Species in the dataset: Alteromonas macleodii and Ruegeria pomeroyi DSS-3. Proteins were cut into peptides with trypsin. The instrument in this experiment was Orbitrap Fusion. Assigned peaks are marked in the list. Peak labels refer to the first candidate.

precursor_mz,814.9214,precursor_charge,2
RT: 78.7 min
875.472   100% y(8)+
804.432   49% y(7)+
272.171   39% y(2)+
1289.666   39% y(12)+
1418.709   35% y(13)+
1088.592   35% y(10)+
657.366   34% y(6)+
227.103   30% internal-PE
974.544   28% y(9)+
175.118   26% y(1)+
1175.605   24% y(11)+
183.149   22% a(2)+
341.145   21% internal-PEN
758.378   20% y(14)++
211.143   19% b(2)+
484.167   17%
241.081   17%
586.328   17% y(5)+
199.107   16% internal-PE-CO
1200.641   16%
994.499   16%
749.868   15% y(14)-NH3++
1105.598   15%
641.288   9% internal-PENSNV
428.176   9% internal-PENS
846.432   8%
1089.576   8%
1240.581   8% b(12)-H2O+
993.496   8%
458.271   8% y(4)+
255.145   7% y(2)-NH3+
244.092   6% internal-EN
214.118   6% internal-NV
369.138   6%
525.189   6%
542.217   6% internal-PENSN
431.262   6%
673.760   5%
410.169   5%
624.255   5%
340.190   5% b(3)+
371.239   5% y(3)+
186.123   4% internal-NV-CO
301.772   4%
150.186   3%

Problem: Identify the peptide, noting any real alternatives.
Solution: LPENSNVAFAQSVPR
Assignment confidence: high

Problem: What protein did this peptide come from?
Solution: Uncharacterized protein (SPO2964, Q5LP84, Ruegeria pomeroyi), residues 173 to 187.

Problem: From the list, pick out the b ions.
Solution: b2 and b3.

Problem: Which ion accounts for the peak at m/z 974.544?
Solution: m/z 974.544 is assigned as y(9)+, that is, the last 9 residues (VAFAQSVPR), charge 1+.

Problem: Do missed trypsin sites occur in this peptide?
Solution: It has none.